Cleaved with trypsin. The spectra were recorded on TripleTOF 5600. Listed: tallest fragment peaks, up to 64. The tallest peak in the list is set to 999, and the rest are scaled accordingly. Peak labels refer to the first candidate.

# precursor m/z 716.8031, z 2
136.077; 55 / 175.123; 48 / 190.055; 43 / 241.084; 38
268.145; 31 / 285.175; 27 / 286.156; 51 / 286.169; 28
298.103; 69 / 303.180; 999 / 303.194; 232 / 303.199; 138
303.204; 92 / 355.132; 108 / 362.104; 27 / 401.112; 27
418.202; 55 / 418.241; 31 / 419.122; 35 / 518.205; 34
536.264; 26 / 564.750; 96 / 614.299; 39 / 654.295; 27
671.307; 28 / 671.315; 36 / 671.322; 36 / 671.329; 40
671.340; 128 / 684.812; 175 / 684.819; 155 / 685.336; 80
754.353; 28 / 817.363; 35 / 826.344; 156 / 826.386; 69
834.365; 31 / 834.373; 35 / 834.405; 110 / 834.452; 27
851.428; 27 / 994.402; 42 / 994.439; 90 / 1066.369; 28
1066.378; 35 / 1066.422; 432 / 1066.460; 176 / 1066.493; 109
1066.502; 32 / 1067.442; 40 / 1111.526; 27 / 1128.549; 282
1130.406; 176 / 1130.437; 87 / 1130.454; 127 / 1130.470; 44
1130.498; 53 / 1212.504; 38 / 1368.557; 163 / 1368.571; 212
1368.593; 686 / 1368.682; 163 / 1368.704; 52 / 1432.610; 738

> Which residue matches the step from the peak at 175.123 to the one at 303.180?
The two peaks differ by 128.057; this matches glutamine (Q), residue mass 128.059.

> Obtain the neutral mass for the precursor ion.
Multiplying (m/z − 1.00728) by 2 gives a neutral mass of 1431.592 Da.

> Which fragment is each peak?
{"y1+ +R": 175.123, "y2+ +Q": 303.180, "y3+ +D": 418.202, "y7+": 851.428, "y9++ +GY": 536.264, "y10+ +G": 1128.549, "y10++": 564.750, "b1+ +(+42.01)-M(+15.99)": 190.055, "b3+ +DG": 362.104, "b4+ +G": 419.122, "b10+": 1130.406, "y2-NH3+": 286.156, "y5-NH3+": 614.299, "y6-NH3+": 671.322, "y7-NH3+": 834.373, "y10-NH3+": 1111.526, "b2-CH4SO+": 241.084, "b3-CH4SO+": 298.103, "b4-CH4SO+": 355.132, "b4-H2O+": 401.112, "b10-CH4SO+": 1066.422, "parent-CH4SO++": 684.812, "parent+": 1432.610, "Imm-Y": 136.077}

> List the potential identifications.
(+42.01)-M(+15.99)DGGYYGGRDQR
P(correct): 0.99
Also possible: nothing close

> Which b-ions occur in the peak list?
b1, b3, b4 and b10.